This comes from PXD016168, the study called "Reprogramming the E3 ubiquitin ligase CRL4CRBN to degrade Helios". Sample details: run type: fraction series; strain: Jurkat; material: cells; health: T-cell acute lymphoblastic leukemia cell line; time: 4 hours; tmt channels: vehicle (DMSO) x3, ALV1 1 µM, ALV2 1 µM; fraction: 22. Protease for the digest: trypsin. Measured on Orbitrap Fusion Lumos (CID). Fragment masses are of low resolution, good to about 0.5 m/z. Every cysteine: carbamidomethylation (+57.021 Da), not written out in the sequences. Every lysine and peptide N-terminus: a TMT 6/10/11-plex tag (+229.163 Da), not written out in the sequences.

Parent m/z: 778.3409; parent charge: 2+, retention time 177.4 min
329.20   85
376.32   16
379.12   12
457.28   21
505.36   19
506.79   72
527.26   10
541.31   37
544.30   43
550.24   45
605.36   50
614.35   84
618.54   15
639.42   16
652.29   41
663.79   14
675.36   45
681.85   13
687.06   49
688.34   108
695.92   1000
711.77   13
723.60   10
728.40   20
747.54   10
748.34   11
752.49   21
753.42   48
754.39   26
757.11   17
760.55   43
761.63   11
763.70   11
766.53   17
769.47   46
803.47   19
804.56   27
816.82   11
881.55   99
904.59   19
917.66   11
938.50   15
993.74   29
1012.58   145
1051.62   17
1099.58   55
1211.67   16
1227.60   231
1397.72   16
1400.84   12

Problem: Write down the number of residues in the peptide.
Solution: Number of residues: 10.

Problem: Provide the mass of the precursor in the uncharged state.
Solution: Applying (m/z − 1.00728) × 2 yields 1554.667 Da.

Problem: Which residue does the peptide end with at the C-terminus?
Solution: It is phenylalanine (F).

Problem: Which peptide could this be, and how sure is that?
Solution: CDFTQMSQYF
Chance of being right: 0.99

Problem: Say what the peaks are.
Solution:
1227.60: b8
1012.58: b6
881.55: b5
329.20: y2
1099.58: b7
753.42: b4
769.47: prec-H2O^2
675.36: y5
544.30: y4
652.29: b3
754.39: b4 iso1
457.28: y3